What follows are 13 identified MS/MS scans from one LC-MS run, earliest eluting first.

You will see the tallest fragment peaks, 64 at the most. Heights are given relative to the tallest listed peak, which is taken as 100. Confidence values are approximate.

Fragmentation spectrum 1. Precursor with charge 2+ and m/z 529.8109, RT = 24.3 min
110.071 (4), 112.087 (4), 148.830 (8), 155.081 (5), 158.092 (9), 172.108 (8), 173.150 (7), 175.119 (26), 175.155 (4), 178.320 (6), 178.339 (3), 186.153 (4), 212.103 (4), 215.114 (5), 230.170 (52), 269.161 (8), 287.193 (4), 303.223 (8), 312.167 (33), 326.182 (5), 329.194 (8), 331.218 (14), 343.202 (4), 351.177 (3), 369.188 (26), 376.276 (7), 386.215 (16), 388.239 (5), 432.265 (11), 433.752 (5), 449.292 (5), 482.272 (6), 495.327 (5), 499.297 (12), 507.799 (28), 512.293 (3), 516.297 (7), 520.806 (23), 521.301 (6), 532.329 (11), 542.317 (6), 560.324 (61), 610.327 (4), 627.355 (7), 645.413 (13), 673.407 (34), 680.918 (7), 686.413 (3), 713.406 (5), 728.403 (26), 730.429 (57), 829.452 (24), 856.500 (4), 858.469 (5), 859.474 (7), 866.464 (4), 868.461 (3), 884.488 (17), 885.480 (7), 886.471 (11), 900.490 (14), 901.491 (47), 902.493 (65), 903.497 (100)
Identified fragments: {"175.119": "y1", "329.194": "y3", "386.215": "y4", "499.297": "y5", "627.355": "y6", "728.403": "y7", "331.218": "b1", "432.265": "b2", "560.324": "b3", "673.407": "b4", "730.429": "b5", "158.092": "y1-NH3", "215.114": "y2-NH3", "312.167": "y3-NH3", "369.188": "y4-NH3", "482.272": "y5-NH3", "610.327": "y6-NH3", "542.317": "b3-H2O", "713.406": "b5-NH3", "303.223": "a1", "532.329": "a3", "645.413": "a4", "520.806": "precursor-H2O++", "521.301": "precursor-NH3++", "155.081": "int. GP", "212.103": "int. GPG", "112.087": "R-NH3 immonium", "230.170": "intact tag"}
Putative peptide: [TMT6plex]-TTQLGPGR - 99%
Mods: a TMT 6/10/11-plex tag on the N-terminus
Molecular formula: C42[13C]4H80N13[15N]O14
Residues the ladder does not order: P6-G7

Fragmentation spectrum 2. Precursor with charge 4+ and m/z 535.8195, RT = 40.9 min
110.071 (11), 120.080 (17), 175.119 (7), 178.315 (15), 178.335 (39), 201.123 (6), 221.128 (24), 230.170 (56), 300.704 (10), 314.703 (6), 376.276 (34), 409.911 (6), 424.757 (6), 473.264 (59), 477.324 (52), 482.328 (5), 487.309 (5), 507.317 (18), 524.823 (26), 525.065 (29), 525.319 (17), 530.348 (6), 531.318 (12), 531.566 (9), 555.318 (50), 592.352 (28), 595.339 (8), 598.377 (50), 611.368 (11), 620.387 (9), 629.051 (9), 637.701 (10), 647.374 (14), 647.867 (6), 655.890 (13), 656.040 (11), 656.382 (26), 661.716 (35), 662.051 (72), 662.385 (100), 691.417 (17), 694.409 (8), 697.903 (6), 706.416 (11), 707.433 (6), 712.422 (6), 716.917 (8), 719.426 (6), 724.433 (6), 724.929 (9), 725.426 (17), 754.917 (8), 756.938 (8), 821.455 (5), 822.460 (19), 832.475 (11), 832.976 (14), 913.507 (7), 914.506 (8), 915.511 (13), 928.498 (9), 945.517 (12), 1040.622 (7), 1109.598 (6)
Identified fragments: {"376.276": "y1", "477.324": "y2", "592.352": "y3", "691.417": "y4", "598.377": "y6++", "655.890": "y7++", "706.416": "y8++", "756.938": "y9++", "821.455": "y10++", "314.703": "b3++", "945.517": "b6", "473.264": "b6++", "725.426": "b8++", "832.475": "b10++", "555.318": "b10+++", "647.374": "y7-NH3++", "697.903": "y8-NH3++", "482.328": "b2-NH3", "611.368": "b3-NH3", "712.422": "b4-NH3", "928.498": "b6-NH3", "716.917": "b8-NH3++", "531.318": "precursor-H2O++++", "531.566": "precursor-NH3++++", "719.426": "int. DFK[TMT6plex]V", "120.080": "F immonium", "230.170": "intact tag", "832.976": "b10++ isotope"}
Putative peptide: [TMT6plex]-IRETTDFK[TMT6plex]VDTK[TMT6plex] - 99%
Mods: a TMT 6/10/11-plex tag on the N-terminus, a TMT 6/10/11-plex tag on K8 and a TMT 6/10/11-plex tag on K12
Molecular formula: C87[13C]12H165N20[15N]3O28
Residues the ladder does not order: I1-R2, F7-K8

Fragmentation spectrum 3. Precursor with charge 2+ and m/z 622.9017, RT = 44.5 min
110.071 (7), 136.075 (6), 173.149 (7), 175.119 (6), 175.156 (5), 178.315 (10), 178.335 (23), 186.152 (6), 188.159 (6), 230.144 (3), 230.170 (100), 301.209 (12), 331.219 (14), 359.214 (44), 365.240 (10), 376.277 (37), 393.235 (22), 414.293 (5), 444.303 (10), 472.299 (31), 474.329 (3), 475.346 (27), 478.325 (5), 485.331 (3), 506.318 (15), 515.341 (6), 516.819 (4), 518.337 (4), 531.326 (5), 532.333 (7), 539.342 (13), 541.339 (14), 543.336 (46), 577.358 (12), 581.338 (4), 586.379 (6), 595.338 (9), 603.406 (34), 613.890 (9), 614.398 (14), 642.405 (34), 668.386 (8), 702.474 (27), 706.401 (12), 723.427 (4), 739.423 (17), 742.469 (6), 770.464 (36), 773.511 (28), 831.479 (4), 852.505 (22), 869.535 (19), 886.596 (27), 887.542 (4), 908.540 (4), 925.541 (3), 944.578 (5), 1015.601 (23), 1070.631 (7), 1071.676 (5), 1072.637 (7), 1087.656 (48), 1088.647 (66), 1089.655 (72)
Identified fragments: {"376.277": "y1", "475.346": "y2", "603.406": "y3", "702.474": "y4", "773.511": "y5", "886.596": "y6", "359.214": "b1", "472.299": "b2", "543.336": "b3", "642.405": "b4", "770.464": "b5", "869.535": "b6", "586.379": "y3-NH3", "852.505": "b6-NH3", "331.219": "a1", "444.303": "a2", "515.341": "a3", "742.469": "a5", "614.398": "precursor-NH3++", "230.170": "intact tag"}
Putative peptide: [TMT6plex]-ELAVQVK[TMT6plex] - 99%
Mods: a TMT 6/10/11-plex tag on the N-terminus and a TMT 6/10/11-plex tag on K7
Molecular formula: C51[13C]8H103N11[15N]2O15
Residues the ladder does not order: none

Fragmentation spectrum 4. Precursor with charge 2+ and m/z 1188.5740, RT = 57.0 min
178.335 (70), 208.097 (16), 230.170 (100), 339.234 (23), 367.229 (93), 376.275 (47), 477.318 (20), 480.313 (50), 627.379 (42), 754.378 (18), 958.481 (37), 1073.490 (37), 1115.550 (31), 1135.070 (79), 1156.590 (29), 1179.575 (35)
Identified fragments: {"376.275": "y1", "477.318": "y2", "1115.550": "y8", "367.229": "b1", "480.313": "b2", "627.379": "b3", "958.481": "b6", "339.234": "a1", "1179.575": "precursor-H2O++", "230.170": "intact tag"}
Putative peptide: [TMT6plex]-HIFSEDTSDFSGMSETK[TMT6plex] - 90%
Mods: a TMT 6/10/11-plex tag on the N-terminus and a TMT 6/10/11-plex tag on K17
Molecular formula: C97[13C]8H160N22[15N]2O36S
Residues the ladder does not order: S4-D6, T7-D9, F10-E15

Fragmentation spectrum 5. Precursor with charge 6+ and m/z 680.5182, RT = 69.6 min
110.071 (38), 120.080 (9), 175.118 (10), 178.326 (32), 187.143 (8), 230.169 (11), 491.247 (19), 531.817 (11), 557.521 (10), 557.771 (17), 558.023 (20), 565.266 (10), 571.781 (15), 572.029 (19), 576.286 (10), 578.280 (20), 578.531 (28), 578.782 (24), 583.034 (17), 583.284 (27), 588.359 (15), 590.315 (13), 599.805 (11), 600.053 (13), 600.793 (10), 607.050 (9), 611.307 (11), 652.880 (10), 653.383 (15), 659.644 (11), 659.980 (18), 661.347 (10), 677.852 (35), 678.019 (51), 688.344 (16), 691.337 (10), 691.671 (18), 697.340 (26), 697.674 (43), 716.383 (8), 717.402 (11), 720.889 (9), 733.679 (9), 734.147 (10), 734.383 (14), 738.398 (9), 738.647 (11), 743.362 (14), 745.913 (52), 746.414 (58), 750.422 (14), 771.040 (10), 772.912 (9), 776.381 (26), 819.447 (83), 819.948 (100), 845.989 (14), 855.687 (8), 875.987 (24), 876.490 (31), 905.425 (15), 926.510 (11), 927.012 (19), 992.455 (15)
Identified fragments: {"175.118": "y1", "531.817": "y7++", "588.359": "y8++", "652.880": "y9++", "491.247": "b2", "590.315": "b3", "661.347": "b4", "776.381": "b5", "905.425": "b6", "992.455": "b7", "110.071": "H immonium", "120.080": "F immonium", "230.169": "intact tag", "653.383": "y9++ isotope"}
Putative peptide: [TMT6plex]-TC[Carbamidomethyl]VADESHAGC[Carbamidomethyl]EK[TMT6plex]SLHTLFGDELC[Carbamidomethyl]K[TMT6plex]VASLR - 90%
Mods: a TMT 6/10/11-plex tag on the N-terminus, carbamidomethylation on C2, carbamidomethylation on C11, a TMT 6/10/11-plex tag on K13, carbamidomethylation on C24 and a TMT 6/10/11-plex tag on K25
Molecular formula: C165[13C]12H288N45[15N]3O55S3
Residues the ladder does not order: T1-C2, H8-D21, C24-L29

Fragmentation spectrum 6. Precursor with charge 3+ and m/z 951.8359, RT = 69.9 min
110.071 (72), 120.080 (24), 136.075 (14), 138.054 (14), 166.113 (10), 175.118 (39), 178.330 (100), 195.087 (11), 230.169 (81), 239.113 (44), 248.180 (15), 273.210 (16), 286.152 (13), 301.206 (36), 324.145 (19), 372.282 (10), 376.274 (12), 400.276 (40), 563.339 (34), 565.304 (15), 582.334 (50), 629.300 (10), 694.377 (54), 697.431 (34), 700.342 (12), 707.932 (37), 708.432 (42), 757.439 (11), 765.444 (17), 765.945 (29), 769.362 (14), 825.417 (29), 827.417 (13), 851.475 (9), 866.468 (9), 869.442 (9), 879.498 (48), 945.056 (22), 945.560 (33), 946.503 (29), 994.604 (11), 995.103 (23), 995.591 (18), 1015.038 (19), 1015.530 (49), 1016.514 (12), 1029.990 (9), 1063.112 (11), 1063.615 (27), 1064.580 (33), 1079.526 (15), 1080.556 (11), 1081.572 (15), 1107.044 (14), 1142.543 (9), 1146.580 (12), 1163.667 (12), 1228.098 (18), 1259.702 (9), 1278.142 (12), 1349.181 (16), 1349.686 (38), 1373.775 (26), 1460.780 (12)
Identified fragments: {"175.118": "y1", "697.431": "y6", "707.932": "y11++", "765.444": "y12++", "851.475": "y14++", "1015.038": "y17++", "1080.556": "y18++", "301.206": "b1", "400.276": "b2", "563.339": "b3", "694.377": "b4", "825.417": "b5", "286.152": "y2-NH3", "273.210": "a1", "372.282": "a2", "136.075": "Y immonium", "230.169": "intact tag", "708.432": "y11++ isotope", "765.945": "y12++ isotope"}
Putative peptide: [TMT6plex]-AVYMMPTEGDDSSK[TMT6plex]SVPLALQR - 90%
Mods: a TMT 6/10/11-plex tag on the N-terminus and a TMT 6/10/11-plex tag on K14
Molecular formula: C118[13C]8H207N29[15N]2O39S2
Residues the ladder does not order: P6-E8, G9-D10, S12-V16, P17-Q21

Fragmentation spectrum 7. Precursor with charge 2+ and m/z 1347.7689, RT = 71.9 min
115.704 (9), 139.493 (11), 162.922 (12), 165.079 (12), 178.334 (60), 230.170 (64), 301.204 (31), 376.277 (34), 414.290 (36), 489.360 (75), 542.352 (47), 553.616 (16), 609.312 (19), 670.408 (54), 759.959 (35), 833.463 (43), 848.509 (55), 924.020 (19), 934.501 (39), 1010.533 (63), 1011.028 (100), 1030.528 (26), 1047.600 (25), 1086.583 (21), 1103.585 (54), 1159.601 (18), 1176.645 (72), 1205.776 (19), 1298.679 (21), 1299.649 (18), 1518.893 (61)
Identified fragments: {"376.277": "y1", "489.360": "y2", "848.509": "y5", "1205.776": "y6", "1518.893": "y9", "759.959": "y9++", "301.204": "b1", "414.290": "b2", "542.352": "b3", "670.408": "b4", "833.463": "b5", "1047.600": "b7", "1176.645": "b8", "924.020": "b12++", "1103.585": "b15++", "1159.601": "b8-NH3", "230.170": "intact tag"}
Putative peptide: [TMT6plex]-ALQQYTLEPSEK[TMT6plex]PFDLK[TMT6plex] - 99%
Mods: a TMT 6/10/11-plex tag on the N-terminus, a TMT 6/10/11-plex tag on K12 and a TMT 6/10/11-plex tag on K17
Molecular formula: C116[13C]12H203N24[15N]3O35
Residues the ladder does not order: T6-L7, P9-E11, P13-D15

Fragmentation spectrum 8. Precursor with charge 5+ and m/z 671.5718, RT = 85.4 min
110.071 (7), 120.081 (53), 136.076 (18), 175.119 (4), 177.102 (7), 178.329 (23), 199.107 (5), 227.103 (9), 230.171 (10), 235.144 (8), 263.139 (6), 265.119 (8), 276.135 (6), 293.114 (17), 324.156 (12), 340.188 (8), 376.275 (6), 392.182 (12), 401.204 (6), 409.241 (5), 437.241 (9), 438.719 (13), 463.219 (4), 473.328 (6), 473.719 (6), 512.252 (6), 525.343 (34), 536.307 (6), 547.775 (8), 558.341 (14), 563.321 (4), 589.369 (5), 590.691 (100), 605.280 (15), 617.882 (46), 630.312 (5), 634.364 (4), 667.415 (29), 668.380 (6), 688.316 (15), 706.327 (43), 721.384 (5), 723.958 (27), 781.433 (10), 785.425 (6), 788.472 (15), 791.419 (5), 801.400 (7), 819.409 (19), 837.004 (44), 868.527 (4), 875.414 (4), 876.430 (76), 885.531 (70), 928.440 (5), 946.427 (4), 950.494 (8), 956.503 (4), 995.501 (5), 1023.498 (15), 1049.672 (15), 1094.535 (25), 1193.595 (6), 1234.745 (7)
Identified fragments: {"175.119": "y1", "1049.672": "y7", "525.343": "y7++", "589.369": "y8++", "1234.745": "y9", "617.882": "y9++", "667.415": "y10++", "723.958": "y11++", "788.472": "y12++", "837.004": "y13++", "558.341": "y13+++", "885.531": "y14++", "590.691": "y14+++", "605.280": "b3", "706.327": "b4", "819.409": "b5", "876.430": "b6", "1023.498": "b7", "1094.535": "b8", "1193.595": "b9", "688.316": "b4-H2O", "801.400": "b5-H2O", "791.419": "a5", "995.501": "a7", "199.107": "int. PE-CO", "227.103": "int. PE", "235.144": "int. VY-CO", "263.139": "int. VY", "265.119": "int. YE-CO", "276.135": "int. GFA", "293.114": "int. YE", "324.156": "int. PPE", "340.188": "int. PEL", "392.182": "int. VYE", "401.204": "int. ETIG", "437.241": "int. PPEL", "463.219": "int. AVYE", "536.307": "int. PPELV", "110.071": "H immonium", "120.081": "F immonium", "136.076": "Y immonium", "230.171": "intact tag"}
Putative peptide: [TMT6plex]-DMETIGFAVYEVPPELVGQPAVHLK[TMT6plex]R - 99%
Mods: a TMT 6/10/11-plex tag on the N-terminus and a TMT 6/10/11-plex tag on K25
Molecular formula: C148[13C]8H247N35[15N]2O42S
Residues the ladder does not order: D1-E3, Y10-V12, P20-K25

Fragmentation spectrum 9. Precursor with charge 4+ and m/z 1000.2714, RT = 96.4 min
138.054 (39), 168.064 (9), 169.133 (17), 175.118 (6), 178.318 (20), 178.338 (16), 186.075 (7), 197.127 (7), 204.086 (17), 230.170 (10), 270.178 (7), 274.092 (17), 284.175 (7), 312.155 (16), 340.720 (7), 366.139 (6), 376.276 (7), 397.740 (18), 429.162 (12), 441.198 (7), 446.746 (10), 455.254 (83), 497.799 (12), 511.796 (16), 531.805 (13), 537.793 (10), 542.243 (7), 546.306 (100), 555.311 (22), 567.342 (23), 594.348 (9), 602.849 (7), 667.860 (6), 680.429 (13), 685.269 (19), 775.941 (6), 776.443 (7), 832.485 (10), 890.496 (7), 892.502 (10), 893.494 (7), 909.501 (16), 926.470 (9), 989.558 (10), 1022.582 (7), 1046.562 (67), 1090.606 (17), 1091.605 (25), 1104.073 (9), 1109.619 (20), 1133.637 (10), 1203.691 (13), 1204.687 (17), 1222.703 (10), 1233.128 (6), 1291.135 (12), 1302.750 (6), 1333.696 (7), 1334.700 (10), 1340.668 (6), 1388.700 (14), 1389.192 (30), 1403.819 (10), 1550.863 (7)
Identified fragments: {"175.118": "y1", "989.558": "y6", "1090.606": "y7", "1203.691": "y8", "1302.750": "y9", "1403.819": "y10", "1550.863": "y11", "775.941": "y11++", "832.485": "y12++", "1046.562": "y16++", "1104.073": "y17++", "1233.128": "y19++", "1388.700": "y22++", "567.342": "b3", "284.175": "b3++", "680.429": "b4", "340.720": "b4++", "397.740": "b5++", "909.501": "b6", "455.254": "b6++", "1022.582": "b7", "511.796": "b7++", "1109.619": "b8", "555.311": "b8++", "1222.703": "b9", "446.746": "b6-NH3++", "1091.605": "b8-H2O", "546.306": "b8-H2O++", "1204.687": "b9-H2O", "602.849": "b9-H2O++", "1389.192": "b23-H2O++", "169.133": "int. PV-CO", "197.127": "int. PV", "312.155": "int. PVD", "429.162": "int. EDPS", "441.198": "int. PVDE", "542.243": "int. PSEDI", "685.269": "int. PVDEED", "230.170": "intact tag", "776.443": "y11++ isotope"}
Putative peptide: [TMT6plex]-ISHLNDLSIPVDEEDPSEDIFTVLTAEEK[TMT6plex]QR - 99%
Mods: a TMT 6/10/11-plex tag on the N-terminus and a TMT 6/10/11-plex tag on K29
Molecular formula: C169[13C]8H283N41[15N]2O61
Residues the ladder does not order: I1-H3, P10-D12, P16-D19, A26-Q30

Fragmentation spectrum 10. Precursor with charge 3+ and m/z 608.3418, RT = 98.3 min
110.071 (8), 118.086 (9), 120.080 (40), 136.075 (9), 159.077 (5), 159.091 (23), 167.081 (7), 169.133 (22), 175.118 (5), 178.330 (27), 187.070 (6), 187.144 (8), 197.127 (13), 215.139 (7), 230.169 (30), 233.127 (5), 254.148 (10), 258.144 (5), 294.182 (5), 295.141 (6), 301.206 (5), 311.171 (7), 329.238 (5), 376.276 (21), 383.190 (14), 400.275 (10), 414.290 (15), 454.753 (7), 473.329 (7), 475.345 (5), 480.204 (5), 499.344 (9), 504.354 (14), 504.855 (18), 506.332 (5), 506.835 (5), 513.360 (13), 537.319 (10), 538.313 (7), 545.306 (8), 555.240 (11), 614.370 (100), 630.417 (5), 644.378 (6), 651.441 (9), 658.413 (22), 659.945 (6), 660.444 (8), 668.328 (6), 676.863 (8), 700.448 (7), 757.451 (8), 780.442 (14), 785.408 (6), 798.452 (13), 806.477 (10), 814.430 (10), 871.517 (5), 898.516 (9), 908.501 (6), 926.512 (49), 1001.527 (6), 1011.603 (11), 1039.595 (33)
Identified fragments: {"118.086": "y1", "329.238": "b1", "499.344": "b3", "614.370": "b4", "798.452": "b6", "926.512": "b7", "1039.595": "b8", "780.442": "b6-H2O", "908.501": "b7-H2O", "898.516": "a7", "1011.603": "a8", "254.148": "int. PVG", "383.190": "int. GLDP", "230.169": "intact tag"}
Putative peptide: [TMT6plex]-VGLDPSQLPVGENGIV - 90%
Mods: a TMT 6/10/11-plex tag on the N-terminus
Molecular formula: C78[13C]4H136N19[15N]O26
Residues the ladder does not order: G2-L3, P5-S6, P9-I15

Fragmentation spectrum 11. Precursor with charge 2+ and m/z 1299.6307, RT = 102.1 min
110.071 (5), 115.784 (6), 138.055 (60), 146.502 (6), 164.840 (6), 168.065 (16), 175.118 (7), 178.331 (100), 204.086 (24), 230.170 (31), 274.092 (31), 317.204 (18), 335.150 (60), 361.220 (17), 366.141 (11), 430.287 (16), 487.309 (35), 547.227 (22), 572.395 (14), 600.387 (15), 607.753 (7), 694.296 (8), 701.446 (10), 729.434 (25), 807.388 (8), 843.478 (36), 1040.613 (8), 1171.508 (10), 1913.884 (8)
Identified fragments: {"175.118": "y1", "335.150": "y2", "547.227": "y4", "694.296": "y5", "807.388": "y6", "1171.508": "y9", "317.204": "b1", "430.287": "b2", "487.309": "b3", "600.387": "b4", "729.434": "b5", "843.478": "b6", "572.395": "a4", "230.170": "intact tag"}
Putative peptide: [TMT6plex]-SLGIENPVC[Carbamidomethyl]EVSNYLFPDC[Carbamidomethyl]R - 99%
Mods: a TMT 6/10/11-plex tag on the N-terminus, carbamidomethylation on C9 and carbamidomethylation on C19
Molecular formula: C110[13C]4H177N28[15N]O36S2
Residues the ladder does not order: P7-V11, S12-Y14, P17-D18

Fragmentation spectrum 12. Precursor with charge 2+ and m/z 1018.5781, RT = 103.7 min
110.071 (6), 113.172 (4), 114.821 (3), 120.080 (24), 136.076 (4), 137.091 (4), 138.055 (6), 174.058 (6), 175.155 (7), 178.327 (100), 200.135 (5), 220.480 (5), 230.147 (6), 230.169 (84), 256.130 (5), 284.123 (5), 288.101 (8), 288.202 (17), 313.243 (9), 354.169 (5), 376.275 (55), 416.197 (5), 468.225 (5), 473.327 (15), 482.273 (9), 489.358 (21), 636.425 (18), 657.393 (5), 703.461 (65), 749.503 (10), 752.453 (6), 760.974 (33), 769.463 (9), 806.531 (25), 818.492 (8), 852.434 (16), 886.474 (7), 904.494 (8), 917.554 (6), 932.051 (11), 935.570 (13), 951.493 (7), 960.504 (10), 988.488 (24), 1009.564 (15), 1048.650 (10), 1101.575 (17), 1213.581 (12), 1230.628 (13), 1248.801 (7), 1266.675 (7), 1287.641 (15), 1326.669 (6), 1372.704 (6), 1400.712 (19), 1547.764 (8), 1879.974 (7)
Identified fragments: {"376.275": "y1", "489.358": "y2", "636.425": "y3", "749.503": "y4", "806.531": "y5", "935.570": "y6", "1048.650": "y7", "703.461": "y8++", "760.974": "y9++", "818.492": "y10++", "932.051": "y12++", "174.058": "b1", "288.101": "b2", "988.488": "b6", "1101.575": "b7", "1230.628": "b8", "1287.641": "b9", "1400.712": "b10", "917.554": "y6-H2O", "752.453": "y9-NH3++", "1213.581": "b8-NH3", "960.504": "a6", "1009.564": "precursor-H2O++", "120.080": "F immonium", "230.169": "intact tag"}
Putative peptide: [Acetyl]-MNIDDK[TMT6plex]LEGLFLK[TMT6plex] - 99%
Mods: acetylation on the N-terminus, a TMT 6/10/11-plex tag on K6 and a TMT 6/10/11-plex tag on K13
Molecular formula: C87[13C]8H156N18[15N]2O26S
Residues the ladder does not order: none

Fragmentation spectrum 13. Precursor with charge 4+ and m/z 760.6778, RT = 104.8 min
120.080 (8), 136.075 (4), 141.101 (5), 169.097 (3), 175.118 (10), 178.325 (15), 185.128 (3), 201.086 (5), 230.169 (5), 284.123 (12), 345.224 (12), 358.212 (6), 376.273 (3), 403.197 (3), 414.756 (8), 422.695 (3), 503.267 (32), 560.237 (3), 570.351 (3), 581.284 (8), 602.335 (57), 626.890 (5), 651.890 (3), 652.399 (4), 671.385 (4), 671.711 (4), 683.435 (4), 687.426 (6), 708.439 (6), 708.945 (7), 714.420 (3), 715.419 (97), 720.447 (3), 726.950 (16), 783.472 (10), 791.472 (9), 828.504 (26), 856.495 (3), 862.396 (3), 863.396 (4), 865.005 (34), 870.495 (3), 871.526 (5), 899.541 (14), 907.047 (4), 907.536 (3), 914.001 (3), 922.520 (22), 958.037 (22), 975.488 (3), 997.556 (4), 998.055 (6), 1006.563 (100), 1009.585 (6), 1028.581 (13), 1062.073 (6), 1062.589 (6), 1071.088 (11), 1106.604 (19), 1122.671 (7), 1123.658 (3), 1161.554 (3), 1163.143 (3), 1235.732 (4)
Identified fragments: {"175.118": "y1", "345.224": "y3", "783.472": "y7", "570.351": "y10++", "626.890": "y11++", "683.435": "y12++", "726.950": "y13++", "791.472": "y14++", "865.005": "y15++", "922.520": "y16++", "958.037": "y17++", "1006.563": "y18++", "1071.088": "y19++", "1106.604": "y20++", "1163.143": "y21++", "503.267": "b3", "602.335": "b4", "715.419": "b5", "828.504": "b6", "899.541": "b7", "1028.581": "b8", "1009.585": "y9-NH3", "1122.671": "y10-NH3", "856.495": "y15-NH3++", "914.001": "y16-NH3++", "997.556": "y18-H2O++", "998.055": "y18-NH3++", "1062.073": "y19-H2O++", "687.426": "a5", "141.101": "int. PA-CO", "169.097": "int. PA", "185.128": "int. LA", "201.086": "int. AE", "284.123": "int. PAD", "560.237": "int. PADFE", "120.080": "F immonium", "230.169": "intact tag"}
Putative peptide: [TMT6plex]-TGDVLLAEPADFESLLLSRPVLEGLR - 99%
Mods: a TMT 6/10/11-plex tag on the N-terminus
Molecular formula: C134[13C]4H228N33[15N]O42
Residues the ladder does not order: T1-D3, L17-R19, P20-E23, G24-L25

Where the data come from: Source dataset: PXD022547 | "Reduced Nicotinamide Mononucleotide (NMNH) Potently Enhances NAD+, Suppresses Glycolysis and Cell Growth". Biological source: Homo sapiens. Experimental condition: material: cultured cells. The sample was digested using trypsin. Data were collected with HCD fragmentation on Orbitrap Fusion Lumos.